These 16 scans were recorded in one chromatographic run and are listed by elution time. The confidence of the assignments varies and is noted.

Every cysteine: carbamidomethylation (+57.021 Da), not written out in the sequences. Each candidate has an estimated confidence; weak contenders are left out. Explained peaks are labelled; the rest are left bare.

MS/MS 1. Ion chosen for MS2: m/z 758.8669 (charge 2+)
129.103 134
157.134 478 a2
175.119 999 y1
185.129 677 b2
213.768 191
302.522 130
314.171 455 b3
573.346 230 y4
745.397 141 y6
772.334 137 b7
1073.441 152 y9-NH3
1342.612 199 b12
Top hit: LAELDDDGDRIER, probability 0.90

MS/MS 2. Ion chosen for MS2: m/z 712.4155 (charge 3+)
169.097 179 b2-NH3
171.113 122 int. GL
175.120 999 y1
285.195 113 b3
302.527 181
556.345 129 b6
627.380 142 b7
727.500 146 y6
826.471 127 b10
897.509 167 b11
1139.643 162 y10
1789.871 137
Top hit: KGVTGLAAGAAVPAEDIALVRR, probability 0.65; alternatively KGVTGLAAGAAVPAEDLALVRR, probability 0.20
The sequence fits with Ile and with Leu.

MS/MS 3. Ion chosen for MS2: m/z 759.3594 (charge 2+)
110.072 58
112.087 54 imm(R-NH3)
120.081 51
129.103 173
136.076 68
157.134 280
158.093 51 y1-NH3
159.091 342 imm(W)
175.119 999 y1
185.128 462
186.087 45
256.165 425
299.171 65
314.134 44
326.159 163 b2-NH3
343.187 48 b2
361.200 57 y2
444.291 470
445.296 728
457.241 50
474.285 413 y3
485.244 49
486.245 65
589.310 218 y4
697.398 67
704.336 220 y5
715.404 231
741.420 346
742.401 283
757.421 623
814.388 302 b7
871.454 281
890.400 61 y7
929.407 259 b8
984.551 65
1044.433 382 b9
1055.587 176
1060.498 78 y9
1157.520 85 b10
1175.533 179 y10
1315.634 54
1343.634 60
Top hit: WRDAVADDDLWR, probability 0.99

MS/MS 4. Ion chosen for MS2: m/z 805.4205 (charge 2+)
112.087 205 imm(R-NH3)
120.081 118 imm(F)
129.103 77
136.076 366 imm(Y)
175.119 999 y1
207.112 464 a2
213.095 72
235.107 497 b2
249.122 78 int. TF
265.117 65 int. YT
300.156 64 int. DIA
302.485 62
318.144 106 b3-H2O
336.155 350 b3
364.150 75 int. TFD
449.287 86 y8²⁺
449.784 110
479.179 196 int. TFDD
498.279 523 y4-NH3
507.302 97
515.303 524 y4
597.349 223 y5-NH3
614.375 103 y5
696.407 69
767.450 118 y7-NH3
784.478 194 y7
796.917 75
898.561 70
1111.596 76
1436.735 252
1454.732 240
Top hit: AYTFDDIAVVPSRR, probability 0.99

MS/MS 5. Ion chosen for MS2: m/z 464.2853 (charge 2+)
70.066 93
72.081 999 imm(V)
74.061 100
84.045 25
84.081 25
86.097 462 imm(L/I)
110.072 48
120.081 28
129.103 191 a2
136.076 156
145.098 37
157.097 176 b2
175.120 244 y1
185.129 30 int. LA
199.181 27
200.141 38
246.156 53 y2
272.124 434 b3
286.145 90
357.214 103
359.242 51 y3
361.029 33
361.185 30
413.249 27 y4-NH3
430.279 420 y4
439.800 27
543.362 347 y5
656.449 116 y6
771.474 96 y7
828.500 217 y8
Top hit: VGDLLAIAR, probability 0.99

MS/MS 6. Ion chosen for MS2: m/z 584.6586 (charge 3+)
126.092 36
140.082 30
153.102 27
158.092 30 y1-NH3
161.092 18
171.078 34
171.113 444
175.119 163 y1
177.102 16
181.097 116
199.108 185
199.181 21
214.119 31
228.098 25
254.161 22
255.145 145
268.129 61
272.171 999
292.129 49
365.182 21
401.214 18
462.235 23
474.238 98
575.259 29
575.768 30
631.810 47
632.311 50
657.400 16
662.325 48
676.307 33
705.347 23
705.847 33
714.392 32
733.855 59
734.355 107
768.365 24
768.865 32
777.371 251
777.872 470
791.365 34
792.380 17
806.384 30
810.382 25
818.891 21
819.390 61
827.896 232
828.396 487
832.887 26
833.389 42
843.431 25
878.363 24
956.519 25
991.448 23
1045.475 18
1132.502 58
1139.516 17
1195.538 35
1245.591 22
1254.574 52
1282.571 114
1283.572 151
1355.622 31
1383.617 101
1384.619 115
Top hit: QLGNTPQAFSHLALVR, probability 0.60; alternatively something else, probability 0.40

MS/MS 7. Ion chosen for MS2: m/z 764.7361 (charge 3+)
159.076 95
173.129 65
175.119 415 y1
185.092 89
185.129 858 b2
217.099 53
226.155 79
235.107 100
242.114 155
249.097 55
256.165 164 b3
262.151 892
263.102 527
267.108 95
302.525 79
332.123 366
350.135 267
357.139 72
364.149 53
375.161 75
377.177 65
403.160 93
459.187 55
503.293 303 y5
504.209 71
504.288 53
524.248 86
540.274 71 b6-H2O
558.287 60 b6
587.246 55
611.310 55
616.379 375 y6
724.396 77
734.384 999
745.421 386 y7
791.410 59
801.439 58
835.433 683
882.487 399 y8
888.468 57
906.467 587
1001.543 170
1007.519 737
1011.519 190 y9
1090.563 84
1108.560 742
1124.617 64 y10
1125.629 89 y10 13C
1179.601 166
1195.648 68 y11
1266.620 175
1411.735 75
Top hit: LAASTNPKDAQALEHELGSLAR, probability 0.99
Apparently also in the isolation window: FDSATTATPLFDSR [z=2] - 262.151 = y2 | 263.102 = b2 | 350.135 = b3 | 377.177 = y3 | 524.248 = y4 | 734.384 = y6 | 835.433 = y7 | 906.467 = y8 | 1007.519 = y9 | 1108.560 = y10 | 1179.601 = y11

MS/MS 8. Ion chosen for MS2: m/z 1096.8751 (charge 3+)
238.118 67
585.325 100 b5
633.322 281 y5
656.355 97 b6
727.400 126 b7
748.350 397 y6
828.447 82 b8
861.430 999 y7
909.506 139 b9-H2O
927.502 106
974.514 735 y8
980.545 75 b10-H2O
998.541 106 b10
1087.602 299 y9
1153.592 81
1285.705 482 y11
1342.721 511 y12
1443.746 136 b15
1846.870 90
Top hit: VDKELAATVASTDAADGDDTGPTLILDDETIR, probability 0.90

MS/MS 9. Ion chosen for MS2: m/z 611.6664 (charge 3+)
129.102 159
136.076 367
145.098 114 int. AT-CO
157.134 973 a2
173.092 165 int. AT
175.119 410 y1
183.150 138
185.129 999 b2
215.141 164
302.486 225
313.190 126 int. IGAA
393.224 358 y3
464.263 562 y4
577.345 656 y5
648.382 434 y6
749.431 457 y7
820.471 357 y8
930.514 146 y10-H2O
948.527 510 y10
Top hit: ALITGGDSGIGAATAIAFAR, probability 0.90

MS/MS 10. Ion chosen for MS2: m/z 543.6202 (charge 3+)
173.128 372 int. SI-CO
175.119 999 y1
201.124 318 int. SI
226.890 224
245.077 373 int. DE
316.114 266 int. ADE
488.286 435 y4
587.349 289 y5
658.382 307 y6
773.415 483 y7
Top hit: GADEAVSIIDAVDVVR, probability 0.90

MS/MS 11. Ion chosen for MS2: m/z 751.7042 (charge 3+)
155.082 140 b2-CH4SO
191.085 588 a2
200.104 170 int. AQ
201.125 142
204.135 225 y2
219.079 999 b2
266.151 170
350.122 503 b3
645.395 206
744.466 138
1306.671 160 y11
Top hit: M[+15.9949]AMAQLDAVLQDLRDYAQGK, probability 0.60; alternatively something else, probability 0.40

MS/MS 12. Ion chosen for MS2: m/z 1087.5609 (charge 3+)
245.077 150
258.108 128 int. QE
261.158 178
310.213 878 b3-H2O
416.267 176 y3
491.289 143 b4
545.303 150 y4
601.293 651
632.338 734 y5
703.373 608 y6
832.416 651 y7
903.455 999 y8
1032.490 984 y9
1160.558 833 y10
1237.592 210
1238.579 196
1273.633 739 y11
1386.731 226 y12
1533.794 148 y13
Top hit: ITLYPSQGHSAGPFSALFLLQEAEASEQLR, probability 0.90

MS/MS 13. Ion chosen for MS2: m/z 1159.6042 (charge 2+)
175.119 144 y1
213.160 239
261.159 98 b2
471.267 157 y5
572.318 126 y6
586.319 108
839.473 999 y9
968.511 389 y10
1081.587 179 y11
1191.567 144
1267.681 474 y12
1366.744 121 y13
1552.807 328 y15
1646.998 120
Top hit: FLLSGFTGEVWLEPGITPGAAR, probability 0.90

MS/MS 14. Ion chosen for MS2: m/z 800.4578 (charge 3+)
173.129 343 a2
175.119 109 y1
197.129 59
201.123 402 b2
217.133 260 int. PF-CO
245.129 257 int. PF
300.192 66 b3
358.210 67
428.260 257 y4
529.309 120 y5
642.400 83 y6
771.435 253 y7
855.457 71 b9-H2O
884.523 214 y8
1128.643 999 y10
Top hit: SIVQSTVGTITAIPFLEITPGVR, probability 0.90

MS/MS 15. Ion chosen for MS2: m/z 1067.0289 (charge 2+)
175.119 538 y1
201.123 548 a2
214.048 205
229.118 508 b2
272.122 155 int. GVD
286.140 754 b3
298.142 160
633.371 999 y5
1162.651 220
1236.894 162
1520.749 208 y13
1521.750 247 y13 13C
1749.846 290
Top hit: DLGVDIDDEGTWALPFTIR, probability 0.90

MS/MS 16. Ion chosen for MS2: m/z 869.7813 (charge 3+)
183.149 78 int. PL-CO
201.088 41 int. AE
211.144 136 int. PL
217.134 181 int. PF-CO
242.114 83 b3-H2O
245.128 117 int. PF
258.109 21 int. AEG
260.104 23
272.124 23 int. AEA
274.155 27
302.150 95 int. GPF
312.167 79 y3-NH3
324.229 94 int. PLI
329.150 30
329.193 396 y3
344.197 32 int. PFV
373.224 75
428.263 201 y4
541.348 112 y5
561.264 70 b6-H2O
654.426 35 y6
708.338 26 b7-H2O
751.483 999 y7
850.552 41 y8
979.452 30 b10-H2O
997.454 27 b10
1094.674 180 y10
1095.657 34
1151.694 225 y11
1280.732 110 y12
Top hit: TSAFTAFAEAMQAEGPFVPLIVPGR, probability 0.90

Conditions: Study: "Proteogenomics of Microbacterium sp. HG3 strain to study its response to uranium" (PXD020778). Organism: Microbacterium sp. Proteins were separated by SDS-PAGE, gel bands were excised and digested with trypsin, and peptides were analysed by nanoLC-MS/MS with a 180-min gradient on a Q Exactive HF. Sample details: strain: HG3. Proteins were proteolysed with trypsin. Which instrument? Q Exactive HF.